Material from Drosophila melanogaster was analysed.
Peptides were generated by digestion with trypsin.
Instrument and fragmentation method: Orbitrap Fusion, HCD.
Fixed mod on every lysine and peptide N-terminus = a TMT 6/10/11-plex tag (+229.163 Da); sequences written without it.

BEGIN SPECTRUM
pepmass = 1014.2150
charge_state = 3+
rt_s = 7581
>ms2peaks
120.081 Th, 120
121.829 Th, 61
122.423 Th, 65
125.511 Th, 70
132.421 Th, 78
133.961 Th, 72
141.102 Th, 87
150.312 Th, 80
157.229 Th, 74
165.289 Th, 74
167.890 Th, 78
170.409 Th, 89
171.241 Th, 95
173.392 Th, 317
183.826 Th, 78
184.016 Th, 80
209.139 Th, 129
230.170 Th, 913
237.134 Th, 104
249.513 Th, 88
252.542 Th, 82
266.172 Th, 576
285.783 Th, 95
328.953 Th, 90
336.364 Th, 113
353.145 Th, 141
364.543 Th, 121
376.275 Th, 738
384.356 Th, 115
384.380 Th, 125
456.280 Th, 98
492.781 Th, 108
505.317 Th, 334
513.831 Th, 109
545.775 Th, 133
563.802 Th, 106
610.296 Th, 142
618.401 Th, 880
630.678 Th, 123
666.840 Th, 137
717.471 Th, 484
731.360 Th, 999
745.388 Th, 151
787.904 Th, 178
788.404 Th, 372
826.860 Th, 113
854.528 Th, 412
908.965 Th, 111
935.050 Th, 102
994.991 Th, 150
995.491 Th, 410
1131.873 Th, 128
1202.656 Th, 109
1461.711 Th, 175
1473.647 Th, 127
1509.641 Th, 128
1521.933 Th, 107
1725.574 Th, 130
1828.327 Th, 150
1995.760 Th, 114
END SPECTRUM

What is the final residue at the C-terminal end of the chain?
That is lysine (K).

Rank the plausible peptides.
YRPQNSDELELLEGDVVHVLEK 99%

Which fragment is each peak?
209.139 [internal VH-CO] | 230.170 [whole tag] | 237.134 [internal VH] | 376.275 [y1+] | 505.317 [y2+] | 545.775 [b7++] | 610.296 [b8++] | 618.401 [y3+] | 666.840 [b9++] | 717.471 [y4+] | 731.360 [b10++] | 787.904 [b11++] | 854.528 [y5+] | 908.965 [b13++] | 994.991 [b15++] | 1461.711 [b10+]

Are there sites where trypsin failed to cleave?
No site was missed.

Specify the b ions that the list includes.
b7, b8, b9, b10, b11, b13 and b15.

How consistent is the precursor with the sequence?
Compared with the calculated m/z (1014.2167), the error amounts to -1.7 ppm.